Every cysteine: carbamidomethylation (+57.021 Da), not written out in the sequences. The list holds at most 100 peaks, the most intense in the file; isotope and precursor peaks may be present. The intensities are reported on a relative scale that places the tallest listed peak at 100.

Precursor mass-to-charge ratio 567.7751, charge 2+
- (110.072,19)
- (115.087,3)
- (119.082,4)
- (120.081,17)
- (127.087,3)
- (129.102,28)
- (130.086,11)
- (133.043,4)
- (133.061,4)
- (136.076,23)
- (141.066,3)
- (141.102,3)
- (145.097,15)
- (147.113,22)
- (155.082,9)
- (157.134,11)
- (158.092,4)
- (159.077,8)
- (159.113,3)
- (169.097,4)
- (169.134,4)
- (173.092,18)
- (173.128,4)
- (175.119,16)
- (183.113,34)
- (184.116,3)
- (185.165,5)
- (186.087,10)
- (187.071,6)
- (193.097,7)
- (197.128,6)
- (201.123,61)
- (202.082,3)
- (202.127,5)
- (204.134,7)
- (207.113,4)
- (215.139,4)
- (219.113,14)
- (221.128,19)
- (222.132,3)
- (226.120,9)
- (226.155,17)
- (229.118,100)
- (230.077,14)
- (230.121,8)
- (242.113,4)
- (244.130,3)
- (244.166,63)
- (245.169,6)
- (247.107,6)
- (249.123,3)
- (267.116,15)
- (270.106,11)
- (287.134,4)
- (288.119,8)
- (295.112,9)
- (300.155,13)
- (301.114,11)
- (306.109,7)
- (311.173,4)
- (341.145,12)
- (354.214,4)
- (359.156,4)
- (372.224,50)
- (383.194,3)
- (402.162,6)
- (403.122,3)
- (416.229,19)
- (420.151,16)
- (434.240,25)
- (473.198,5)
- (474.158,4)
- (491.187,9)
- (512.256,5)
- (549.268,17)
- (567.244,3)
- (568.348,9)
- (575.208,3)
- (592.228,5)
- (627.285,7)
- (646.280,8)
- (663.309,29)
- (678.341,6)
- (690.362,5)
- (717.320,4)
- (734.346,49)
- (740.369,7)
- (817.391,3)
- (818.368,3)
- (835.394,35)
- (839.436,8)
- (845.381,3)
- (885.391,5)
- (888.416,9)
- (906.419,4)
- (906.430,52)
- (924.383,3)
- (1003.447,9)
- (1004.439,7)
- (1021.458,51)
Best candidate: IDATANDW[Trp->Kynurenin]PK
Assignment confidence: 90%
Lower-ranked matches: none
PTMs: oxidation to kynurenine on W8 | Formula: C49H75N13O18 | Calculated monoisotopic mass: 1133.5353 Da | Error: +0.3 ppm | Share of listed intensity explained: 65%
Ions assigned: 129.102 = y1-H2O | 130.086 = y1-NH3 | 145.097 = internal AT-CO | 147.113 = y1 | 155.082 = internal AT-H2O | 158.092 = internal AN-CO | 159.077 = internal DA-CO | 173.092 = internal AT | 186.087 = internal AN | 187.071 = internal DA | 201.123 = a2 | 202.082 = internal ND-CO | 202.127 = a2+i | 226.120 = internal ATA-H2O | 226.155 = y2-H2O | 229.118 = b2 | 230.077 = internal ND | 230.121 = b2+i | 244.130 = internal ATA | 244.166 = y2 | 245.169 = y2+i | 287.134 = internal TAN | 288.119 = internal DAT | 300.155 = b3 | 301.114 = internal AND | 306.109 = internal DW[Trp->Kynurenin] | 359.156 = internal DATA | 383.194 = b4-H2O | 402.162 = internal TAND | 416.229 = y3-H2O | 420.151 = internal NDW[Trp->Kynurenin] | 434.240 = y3 | 491.187 = internal ANDW[Trp->Kynurenin] | 549.268 = y4 | 646.280 = y5-NH3 | 663.309 = y5 | 717.320 = y6-NH3 | 734.346 = y6 | 817.391 = y7-H2O | 818.368 = y7-NH3 | 835.394 = y7 | 888.416 = y8-H2O | 906.430 = y8 | 1003.447 = y9-H2O | 1004.439 = y9-NH3 | 1021.458 = y9

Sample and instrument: Species listed for the study: Spodoptera frugiperda and Trichoplusia ni. Recorded for this sample: strain: Sf21; material: cells; extract: tryptic peptides, high pH reversed-phase prefractionated; method: MaxQuant Andromeda peak list, HCD FTMS. The peptides result from digestion with trypsin. The peak lists were processed by MaxQuant, which moves fragments of known charge to their 1+ m/z.